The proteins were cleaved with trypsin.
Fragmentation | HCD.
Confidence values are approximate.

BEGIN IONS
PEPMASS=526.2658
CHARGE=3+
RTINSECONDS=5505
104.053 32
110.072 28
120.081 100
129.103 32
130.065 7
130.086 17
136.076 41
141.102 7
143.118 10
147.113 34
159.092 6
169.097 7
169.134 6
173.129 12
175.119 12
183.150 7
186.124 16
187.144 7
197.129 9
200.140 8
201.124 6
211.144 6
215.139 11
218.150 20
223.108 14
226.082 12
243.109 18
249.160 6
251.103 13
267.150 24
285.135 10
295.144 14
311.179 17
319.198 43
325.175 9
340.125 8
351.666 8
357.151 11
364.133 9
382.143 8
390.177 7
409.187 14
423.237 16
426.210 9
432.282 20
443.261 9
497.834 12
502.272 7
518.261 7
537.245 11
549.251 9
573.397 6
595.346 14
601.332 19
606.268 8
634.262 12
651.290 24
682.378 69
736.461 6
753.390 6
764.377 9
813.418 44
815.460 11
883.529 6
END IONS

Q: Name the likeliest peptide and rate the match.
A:
1. FFNQNIMSYITAK (confidence 99%)

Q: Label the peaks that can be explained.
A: y1 +K at 147.113 | y2 +A at 218.150 | y3 +T at 319.198 | y4 +I at 432.282 | y5 +Y at 595.346 | y6 +S at 682.378 | y7 +M at 813.418 | b2 +FF at 295.144 | b3 +N at 409.187 | b4 +Q at 537.245 | b5 +N at 651.290 | b6 +I at 764.377 | y1-H2O at 129.103 | y1-NH3 at 130.086 | y2-H2O at 200.140 | y2-NH3 at 201.124 | b5-NH3 at 634.262 | a2 at 267.150 | IT-CO internal at 187.144 | IT-H2O internal at 197.129 | IT internal at 215.139 | SY-CO internal at 223.108 | NQ internal at 243.109 | SY internal at 251.103 | NQN internal at 357.151 | MSY-H2O internal at 364.133 | MSY internal at 382.143 | FNQ internal at 390.177 | imm. M at 104.053 | imm. F at 120.081 | imm. Y at 136.076